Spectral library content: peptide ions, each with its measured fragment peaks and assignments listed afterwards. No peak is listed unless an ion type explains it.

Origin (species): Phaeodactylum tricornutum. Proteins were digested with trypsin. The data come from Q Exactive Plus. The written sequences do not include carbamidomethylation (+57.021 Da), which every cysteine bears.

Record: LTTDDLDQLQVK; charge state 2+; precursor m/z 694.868
101.071 ... 0.25 imm(Q)
129.102 ... 0.73 y1-H2O
130.086 ... 0.33 y1-NH3
147.112 ... 0.53 y1
185.091 ... 0.17 int TT-H2O
187.143 ... 1.00 a2
197.128 ... 0.42 b2-H2O
203.102 ... 0.14 int TT
215.138 ... 0.62 b2
217.081 ... 0.19 int TD
244.092 ... 0.21 int DQ
246.180 ... 0.26 y2
298.176 ... 0.14 b3-H2O
332.107 ... 0.27 int TDD
356.229 ... 0.16 y3-H2O
357.212 ... 0.20 y3-NH3
374.239 ... 0.30 y3
487.323 ... 0.29 y4
615.380 ... 0.33 y5
730.407 ... 0.51 y6
843.491 ... 0.29 y7
958.518 ... 0.36 y8
1073.544 ... 0.36 y9
1174.590 ... 0.46 y10
Match probability: 99%

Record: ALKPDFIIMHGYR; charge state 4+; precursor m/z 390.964
110.071 ... 0.55 imm(H)
120.081 ... 1.00 imm(F)
136.075 ... 0.12 imm(Y)
157.133 ... 0.51 a2
175.119 ... 0.34 y1
185.091 ... 0.19 int PD-CO
199.180 ... 0.19 int II-CO
213.086 ... 0.72 int PD
227.175 ... 0.09 int II
233.164 ... 0.18 int FI-CO
235.107 ... 0.09 int DF-CO
261.159 ... 0.10 int FI
263.101 ... 0.11 int DF
266.634 ... 0.66 y4 2+
269.106 ... 0.14 int MH
332.155 ... 0.26 y5 2+
360.154 ... 0.68 int PDF
388.697 ... 0.18 y6 2+
395.203 ... 0.61 y3
445.241 ... 0.24 y7 2+
473.238 ... 0.20 int PDFI
525.301 ... 0.15 b5
532.261 ... 0.87 y4
624.811 ... 0.14 y10 2+
663.301 ... 0.84 y5
672.374 ... 0.12 b6
776.385 ... 0.80 y6
889.467 ... 0.25 y7
1036.538 ... 0.17 y8
1151.564 ... 0.14 y9
Match probability: 99%